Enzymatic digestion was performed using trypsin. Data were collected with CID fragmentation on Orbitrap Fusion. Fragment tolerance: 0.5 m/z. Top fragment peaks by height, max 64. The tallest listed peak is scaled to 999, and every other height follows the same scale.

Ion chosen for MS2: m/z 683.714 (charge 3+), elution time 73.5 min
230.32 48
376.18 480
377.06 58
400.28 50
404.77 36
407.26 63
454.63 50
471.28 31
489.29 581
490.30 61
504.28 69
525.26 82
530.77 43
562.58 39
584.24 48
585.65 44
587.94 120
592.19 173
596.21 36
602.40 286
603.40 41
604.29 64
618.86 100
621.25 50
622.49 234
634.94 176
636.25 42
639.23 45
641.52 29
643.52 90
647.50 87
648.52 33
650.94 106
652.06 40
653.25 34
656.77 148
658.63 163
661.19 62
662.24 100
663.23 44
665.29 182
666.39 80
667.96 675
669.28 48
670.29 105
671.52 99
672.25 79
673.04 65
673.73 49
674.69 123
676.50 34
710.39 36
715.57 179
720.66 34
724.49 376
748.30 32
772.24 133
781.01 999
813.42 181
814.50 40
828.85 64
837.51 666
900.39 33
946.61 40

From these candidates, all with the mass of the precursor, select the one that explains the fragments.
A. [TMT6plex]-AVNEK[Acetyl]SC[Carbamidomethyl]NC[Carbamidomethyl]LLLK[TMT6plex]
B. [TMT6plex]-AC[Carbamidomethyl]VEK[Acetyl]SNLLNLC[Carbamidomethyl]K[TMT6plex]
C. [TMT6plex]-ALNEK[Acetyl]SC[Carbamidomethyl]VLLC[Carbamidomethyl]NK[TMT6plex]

A
b and y ions with a match: 16 for A, 6 for B and 4 for C.

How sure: 99%
Peak annotations: y_1 at 376.18, y_1 13C at 377.06, b_2 at 400.28, y_2-H2O at 471.28, y_2 at 489.29, y_2 13C at 490.30, b_7++ at 530.77, b_8++ at 587.94, y_3 at 602.40, y_3 13C at 603.40, y_8++ at 618.86, b_9++ at 667.96, y_4 at 715.57, b_10++ at 724.49, b_11++ at 781.01, b_5 at 813.42, b_5 13C at 814.50, b_12++ at 837.51, b_6 at 900.39